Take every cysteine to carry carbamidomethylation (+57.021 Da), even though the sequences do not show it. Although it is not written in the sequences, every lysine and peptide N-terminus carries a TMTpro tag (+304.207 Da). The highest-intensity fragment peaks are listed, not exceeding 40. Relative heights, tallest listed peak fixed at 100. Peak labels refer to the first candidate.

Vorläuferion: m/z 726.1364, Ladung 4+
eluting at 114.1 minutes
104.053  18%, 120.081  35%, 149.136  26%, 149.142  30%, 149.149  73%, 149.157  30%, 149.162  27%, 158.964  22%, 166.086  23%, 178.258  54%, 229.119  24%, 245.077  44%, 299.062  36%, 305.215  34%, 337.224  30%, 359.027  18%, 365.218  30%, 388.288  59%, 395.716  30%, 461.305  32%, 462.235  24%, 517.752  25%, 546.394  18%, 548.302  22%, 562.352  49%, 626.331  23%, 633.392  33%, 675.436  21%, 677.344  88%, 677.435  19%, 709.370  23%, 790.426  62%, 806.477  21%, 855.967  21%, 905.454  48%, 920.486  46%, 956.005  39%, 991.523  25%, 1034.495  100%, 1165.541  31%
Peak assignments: {"y1+ +F": 166.086, "y9+": 991.523, "b2+ +NE": 548.302, "b3+ +E": 677.344, "b4+ +I": 790.426, "b5+ +D": 905.454, "b6+ +E": 1034.495, "b7+ +M": 1165.541, "b9++ +IK": 855.967, "b10++ +E": 920.486, "b11++ +A": 956.005, "int(PGPI)": 365.218, "int(NFTV)": 462.235, "int(PGPINF)": 626.331, "int(KEA)": 633.392, "int(IKE)": 675.436, "int(MIK)": 677.435, "int(EMIK)": 806.477, "immonium M": 104.053, "immonium F": 120.081, "intact tag": 305.215}
Ranked matches:
1. NEEIDEMIKEAPGPINFTVF	confident, 99%
Molecular formula: C119[13C]14H207N25[15N]4O40S; Monoisotopic mass: 2900.5127 Da; Explained intensity: 54%; Cleavages seen: 10 of 19; Protein: Myosin regulatory light chain 2, ventricular/cardiac muscle isoform (Myl2, P51667); Cleavage: one end was not made by the enzyme; Order taken from the database: N1-E2, I8-K9, P12-V19

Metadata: This one is from Mus musculus. Experimental condition: material: heart. Proteolysis was carried out with trypsin. Instrument: Orbitrap Fusion Lumos (fragmentation by HCD).